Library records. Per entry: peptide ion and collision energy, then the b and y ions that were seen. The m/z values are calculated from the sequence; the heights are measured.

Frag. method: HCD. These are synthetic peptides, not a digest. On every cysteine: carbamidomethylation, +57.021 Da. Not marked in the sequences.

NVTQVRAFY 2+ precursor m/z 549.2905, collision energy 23
182.081 94 y1
214.119 371 b2
315.166 45 b3
329.150 35 y2
349.701 5 b6++
385.219 21 b7++
392.211 5 y6++
400.187 8 y3
442.735 110 y7++
443.225 51 b4
458.754 58 b8++
492.269 28 y8++
542.293 33 b5
556.288 95 y4
655.356 125 y5
698.394 26 b6
769.432 61 b7
783.415 168 y6
884.462 999 y7
916.500 100 b8
983.531 8 y8

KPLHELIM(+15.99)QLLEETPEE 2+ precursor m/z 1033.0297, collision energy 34
148.060 35 y1
226.155 30 b2
277.103 79 y2
374.156 999 y3
475.203 162 y4
476.298 52 b4
489.776 100 b8++
553.805 224 b9++
605.341 48 b5
610.347 259 b10++
666.889 138 b11++
718.425 87 b6
731.410 74 b12++
795.932 40 b13++
831.509 152 b7
846.455 31 b14++
978.544 68 b8
1106.603 66 b9
1219.687 81 b10
1332.771 49 b11

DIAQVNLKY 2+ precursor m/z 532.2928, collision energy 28
182.081 130 y1
229.118 477 b2
300.155 98 b3
310.176 159 y2
382.719 19 y6++
418.237 83 y7++
423.260 45 y3
428.214 73 b4
441.756 4 b8++
474.779 6 y8++
527.282 63 b5
537.303 134 y4
636.372 265 y5
641.325 22 b6
754.409 85 b7
764.430 224 y6
835.467 999 y7

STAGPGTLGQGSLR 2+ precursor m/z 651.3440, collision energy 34
175.119 121 y1
189.087 139 b2
260.124 22 b3
288.203 40 y2
317.146 99 b4
365.714 7 y7++
375.235 39 y3
416.238 5 y8++
432.257 217 y4
471.220 6 b6
493.275 616 y10++
521.786 217 y11++
557.304 25 y12++
560.315 121 y5
572.267 11 b7
617.337 999 y6
730.421 592 y7
831.468 292 y8
888.490 369 y9
985.543 652 y10
1042.564 420 y11
1113.601 203 y12

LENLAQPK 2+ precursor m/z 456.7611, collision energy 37
147.113 97 y1
243.134 308 b2
244.166 999 y2
357.177 205 b3
372.224 71 y3
400.219 7 y7++
443.261 204 y4
556.345 87 y5
670.388 206 y6
799.431 99 y7

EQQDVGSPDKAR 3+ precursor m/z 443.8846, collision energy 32
175.119 100 y1
187.629 10 y3++
245.143 12 y4++
246.156 87 y2
258.108 51 b2
293.669 999 y5++
337.185 238 y6++
365.696 577 y7++
374.251 306 y3
386.167 8 b3
415.230 316 y8++
472.743 251 y9++
489.278 205 y4
536.773 86 y10++
586.331 811 y5
673.363 137 y6
730.384 589 y7
829.453 121 y8
944.480 43 y9

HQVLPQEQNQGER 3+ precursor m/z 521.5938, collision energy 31
175.119 74 y1
239.642 26 b4++
245.124 6 y4++
266.125 183 b2
288.169 17 b5++
302.146 6 y5++
304.162 22 y2
352.198 27 b6++
361.183 207 y3
365.193 337 b3
416.719 25 b7++
478.277 999 b4
489.242 143 y4
537.770 6 b9++
543.252 77 y9++
575.330 63 b5
603.284 433 y5
703.389 163 b6
731.343 299 y6
832.431 71 b7
860.386 296 y7
960.490 16 b8
988.444 40 y8
1085.497 7 y9

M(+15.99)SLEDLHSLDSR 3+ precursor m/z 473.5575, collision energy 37
175.119 84 y1
235.075 58 b2
262.151 999 y2
348.159 38 b3
357.680 234 y6++
377.178 73 y3
414.222 53 y7++
471.736 53 y8++
477.201 34 b4
490.262 89 y4
536.257 63 y9++
577.294 571 y5
592.228 8 b5
592.799 15 y10++
636.315 9 y11++
705.312 8 b6
714.353 221 y6
827.437 59 y7
942.464 48 y8
1071.506 31 y9